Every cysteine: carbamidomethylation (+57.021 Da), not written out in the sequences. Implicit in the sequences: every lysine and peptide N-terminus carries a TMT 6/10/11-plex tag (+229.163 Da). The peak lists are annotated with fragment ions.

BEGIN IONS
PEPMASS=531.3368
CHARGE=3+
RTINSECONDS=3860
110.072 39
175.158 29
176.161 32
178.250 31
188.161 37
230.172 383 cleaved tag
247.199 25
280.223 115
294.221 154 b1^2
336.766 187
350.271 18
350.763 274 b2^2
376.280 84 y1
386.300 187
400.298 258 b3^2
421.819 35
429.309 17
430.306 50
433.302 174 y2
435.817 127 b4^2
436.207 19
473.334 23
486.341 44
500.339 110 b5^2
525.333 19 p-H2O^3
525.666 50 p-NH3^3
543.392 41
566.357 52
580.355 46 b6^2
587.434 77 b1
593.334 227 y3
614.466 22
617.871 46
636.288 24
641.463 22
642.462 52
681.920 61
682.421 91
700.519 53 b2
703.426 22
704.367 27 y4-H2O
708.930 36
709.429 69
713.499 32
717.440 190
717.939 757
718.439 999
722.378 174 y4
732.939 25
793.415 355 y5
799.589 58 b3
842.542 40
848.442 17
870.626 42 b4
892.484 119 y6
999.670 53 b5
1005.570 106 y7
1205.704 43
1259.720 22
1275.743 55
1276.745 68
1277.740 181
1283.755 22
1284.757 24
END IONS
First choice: KLVAECGK (prob. 99%)
PTMs: only the fixed ones; Molecular formula: C62[13C]12H129N14[15N]3O18S; Explained intensity: 43%; Backbone bonds with an ion: 7 of 7; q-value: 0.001; Protein: NADH:flavin oxidoreductase/NADH oxidase (Dhaf_1659, B8FPP1); Residues: 157-164; Order taken from the database: none

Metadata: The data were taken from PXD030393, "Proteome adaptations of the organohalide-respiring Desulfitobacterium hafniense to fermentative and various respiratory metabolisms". The biological source of the sample is Desulfitobacterium hafniense DCB-2. Sample conditions: strain: DCB-2; material: cells; extract: OFF-Gel peptide fraction; fraction: 11. Digest: trypsin. Spectra were recorded on Orbitrap Fusion Lumos using HCD fragmentation.